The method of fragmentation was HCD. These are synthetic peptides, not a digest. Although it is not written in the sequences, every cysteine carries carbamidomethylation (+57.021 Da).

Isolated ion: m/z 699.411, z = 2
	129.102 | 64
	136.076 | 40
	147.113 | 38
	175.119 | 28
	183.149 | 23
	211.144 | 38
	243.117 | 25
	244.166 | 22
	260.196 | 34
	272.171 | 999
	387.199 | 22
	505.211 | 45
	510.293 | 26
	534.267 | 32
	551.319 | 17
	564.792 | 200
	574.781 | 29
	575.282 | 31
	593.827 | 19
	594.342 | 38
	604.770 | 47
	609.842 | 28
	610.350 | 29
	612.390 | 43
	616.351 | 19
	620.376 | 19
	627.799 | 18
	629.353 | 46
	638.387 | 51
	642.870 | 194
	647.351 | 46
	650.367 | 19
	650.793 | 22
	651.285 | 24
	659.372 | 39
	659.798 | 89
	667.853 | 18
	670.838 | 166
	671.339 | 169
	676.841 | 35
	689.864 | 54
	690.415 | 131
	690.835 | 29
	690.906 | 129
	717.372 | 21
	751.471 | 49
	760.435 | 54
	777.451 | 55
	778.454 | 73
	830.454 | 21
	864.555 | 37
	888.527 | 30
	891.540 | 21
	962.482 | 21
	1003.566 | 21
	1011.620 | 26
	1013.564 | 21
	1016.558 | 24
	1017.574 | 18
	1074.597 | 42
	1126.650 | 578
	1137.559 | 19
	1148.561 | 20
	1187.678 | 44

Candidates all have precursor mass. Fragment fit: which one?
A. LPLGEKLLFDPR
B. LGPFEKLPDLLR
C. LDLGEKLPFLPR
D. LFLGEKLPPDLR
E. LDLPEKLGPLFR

A. The number of matched b and y ions is 19 for A, 2 for B, 5 for C, 2 for D and 2 for E.

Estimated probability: 99%
Interpreted peaks: 175.119: y1, 183.149: a2, 211.144: b2, 272.171: y2, 387.199: y3, 510.293: b5, 534.267: y4, 594.342: y10++, 620.376: b6-H2O, 638.387: b6, 642.870: y11++, 647.351: y5, 751.471: b7, 760.435: y6, 864.555: b8, 888.527: y7, 1011.620: b9, 1017.574: y8, 1074.597: y9, 1126.650: b10, 1187.678: y10